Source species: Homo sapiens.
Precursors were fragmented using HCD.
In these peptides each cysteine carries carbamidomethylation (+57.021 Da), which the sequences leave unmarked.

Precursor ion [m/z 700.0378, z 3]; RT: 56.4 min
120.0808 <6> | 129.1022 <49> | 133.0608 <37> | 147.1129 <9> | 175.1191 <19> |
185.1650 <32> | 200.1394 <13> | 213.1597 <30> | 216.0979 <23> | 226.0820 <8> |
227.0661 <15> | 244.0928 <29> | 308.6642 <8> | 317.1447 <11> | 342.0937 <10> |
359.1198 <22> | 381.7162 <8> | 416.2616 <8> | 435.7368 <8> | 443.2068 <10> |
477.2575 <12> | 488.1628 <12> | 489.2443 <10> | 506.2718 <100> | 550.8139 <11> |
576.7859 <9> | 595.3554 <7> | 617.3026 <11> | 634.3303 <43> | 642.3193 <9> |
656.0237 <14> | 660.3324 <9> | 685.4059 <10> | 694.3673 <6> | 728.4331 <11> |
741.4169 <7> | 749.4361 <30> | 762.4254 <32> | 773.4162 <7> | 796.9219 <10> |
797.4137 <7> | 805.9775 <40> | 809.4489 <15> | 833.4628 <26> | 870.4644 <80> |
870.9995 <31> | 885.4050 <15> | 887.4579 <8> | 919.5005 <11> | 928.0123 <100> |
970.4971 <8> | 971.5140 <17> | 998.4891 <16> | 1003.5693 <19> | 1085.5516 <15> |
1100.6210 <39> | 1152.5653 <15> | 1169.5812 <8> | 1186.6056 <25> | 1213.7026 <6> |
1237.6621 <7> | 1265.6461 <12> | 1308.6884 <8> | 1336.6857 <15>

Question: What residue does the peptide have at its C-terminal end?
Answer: That is arginine (R).

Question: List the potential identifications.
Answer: DQDEIQRLPGLAKQPSFR
Confidence: 0.99

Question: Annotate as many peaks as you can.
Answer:
imm. F	120.0808
y1	175.1191
internal AK	200.1394
a2	216.0979
b2-H2O	226.0820
b2-NH3	227.0661
b2	244.0928
y5-H2O++	308.6642
b3-NH3	342.0937
b3	359.1198
y6++	381.7162
b7++	443.2068
b4	488.1628
y4-NH3	489.2443
y4	506.2718
y10++	550.8139
b10++	576.7859
internal PGLAKQ	595.3554
y5-NH3	617.3026
y5	634.3303
b12-NH3++	660.3324
y12++	685.4059
prec-NH3+++	694.3673
y13++	749.4361
y6	762.4254
b14++	796.9219
y14++	805.9775
y7	833.4628
b7	885.4050
y16-NH3++	919.5005
y16++	928.0123
a8	970.4971
b8	998.4891
y9	1003.5693
y10	1100.6210
b10	1152.5653
y11	1213.7026
b11	1265.6461
a12	1308.6884
b12	1336.6857

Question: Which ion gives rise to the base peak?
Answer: It is y16++ at m/z 928.0123: the last 16 residues (DEIQRLPGLAKQPSFR), charge 2+.

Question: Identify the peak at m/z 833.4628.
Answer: m/z 833.4628 is assigned as y7, that is, the last 7 residues (AKQPSFR), charge 1+.